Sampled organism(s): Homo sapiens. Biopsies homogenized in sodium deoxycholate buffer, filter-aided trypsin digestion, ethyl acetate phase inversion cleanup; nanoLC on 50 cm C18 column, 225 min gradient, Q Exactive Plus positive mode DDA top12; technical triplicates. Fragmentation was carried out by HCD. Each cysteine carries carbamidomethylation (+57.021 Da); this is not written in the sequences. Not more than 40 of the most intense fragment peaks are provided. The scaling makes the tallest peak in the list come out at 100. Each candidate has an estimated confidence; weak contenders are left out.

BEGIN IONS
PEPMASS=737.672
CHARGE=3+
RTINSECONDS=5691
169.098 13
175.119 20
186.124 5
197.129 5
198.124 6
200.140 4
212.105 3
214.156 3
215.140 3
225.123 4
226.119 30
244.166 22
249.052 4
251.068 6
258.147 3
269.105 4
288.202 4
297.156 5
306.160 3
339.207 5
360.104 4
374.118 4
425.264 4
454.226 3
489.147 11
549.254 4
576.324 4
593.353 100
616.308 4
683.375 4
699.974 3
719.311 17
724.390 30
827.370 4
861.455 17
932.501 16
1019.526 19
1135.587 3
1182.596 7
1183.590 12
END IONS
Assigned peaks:
m/z 175.119: y1
m/z 288.202: y2
m/z 425.264: y3
m/z 593.353: y5
m/z 724.390: y6
m/z 861.455: y7
m/z 932.501: y8
m/z 1019.526: y9
m/z 1182.596: y10
m/z 169.098: b2
m/z 297.156: b3
m/z 576.324: y5-17
m/z 198.124: int. PQ-28
m/z 226.119: int. PQ
m/z 306.160: int. PAH
m/z 339.207: int. PQL
m/z 360.104: int. DDE
m/z 374.118: int. DEE
m/z 489.147: int. DDEE
Match: APQLDDEEMYSAHMPAHLR - 99%
Modified residues: none
Molecular formula: C94H143N27O31S2
Matched intensity: 71%
From protein: Marginal zone B- and B1-cell-specific protein (MZB1, Q8WU39)
Residues: 31-49
Taxon: Homo sapiens
Neutral mass: 2209.994 Da